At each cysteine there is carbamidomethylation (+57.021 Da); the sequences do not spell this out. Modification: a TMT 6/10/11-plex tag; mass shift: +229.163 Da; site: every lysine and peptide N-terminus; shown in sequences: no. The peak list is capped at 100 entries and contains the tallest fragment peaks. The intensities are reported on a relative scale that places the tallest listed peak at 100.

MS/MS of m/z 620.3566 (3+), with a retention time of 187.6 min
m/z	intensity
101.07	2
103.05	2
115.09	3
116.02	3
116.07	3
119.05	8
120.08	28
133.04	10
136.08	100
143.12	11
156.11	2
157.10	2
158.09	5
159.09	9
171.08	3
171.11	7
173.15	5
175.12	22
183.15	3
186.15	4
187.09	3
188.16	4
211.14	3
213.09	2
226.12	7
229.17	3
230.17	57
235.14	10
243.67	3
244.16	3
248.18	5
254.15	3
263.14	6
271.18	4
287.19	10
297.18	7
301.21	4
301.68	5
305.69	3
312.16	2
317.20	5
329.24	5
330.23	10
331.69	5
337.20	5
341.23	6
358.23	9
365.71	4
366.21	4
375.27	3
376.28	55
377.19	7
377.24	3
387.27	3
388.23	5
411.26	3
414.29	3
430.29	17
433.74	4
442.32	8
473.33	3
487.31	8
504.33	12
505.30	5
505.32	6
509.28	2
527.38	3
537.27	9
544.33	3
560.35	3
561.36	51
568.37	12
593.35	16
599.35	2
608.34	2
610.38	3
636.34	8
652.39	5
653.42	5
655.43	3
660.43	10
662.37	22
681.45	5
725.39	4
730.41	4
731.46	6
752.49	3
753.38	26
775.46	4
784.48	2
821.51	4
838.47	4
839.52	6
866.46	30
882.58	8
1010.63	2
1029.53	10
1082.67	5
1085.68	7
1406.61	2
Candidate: SLYCIYVAVGQK [confident]
Modified residues: only the fixed ones | Backbone bonds with an ion: 11 of 11 | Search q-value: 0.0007 | Observed mass: 1858.048 Da | Residues the ladder does not order: none
Fragment assignments: immonium Y = 136.08; intact tag = 230.17; y1 = 376.28; y3 = 561.36; b5 = 866.46; b4 = 753.38; b2 = 430.29; b3 = 593.35; y2 = 504.33; int(VA-CO) = 143.12; b6 = 1029.53; int(YV-CO) = 235.14; immonium C(cam) = 133.04; y4 = 660.43; y2-NH3 = 487.31; int(VA) = 171.11; int(YV) = 263.14; y5 = 731.46; b1 = 317.20; a5 = 838.47; a4 = 725.39; y3-NH3 = 544.33; y2-NH3++ = 244.16; int(VG) = 157.10; immonium Q = 101.07

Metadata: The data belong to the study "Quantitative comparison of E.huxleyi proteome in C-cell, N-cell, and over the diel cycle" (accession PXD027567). Derived from Emiliania huxleyi. The protein sample was treated with trypsin for digestion. Note that the data were acquired on Q Exactive HF with HCD fragmentation.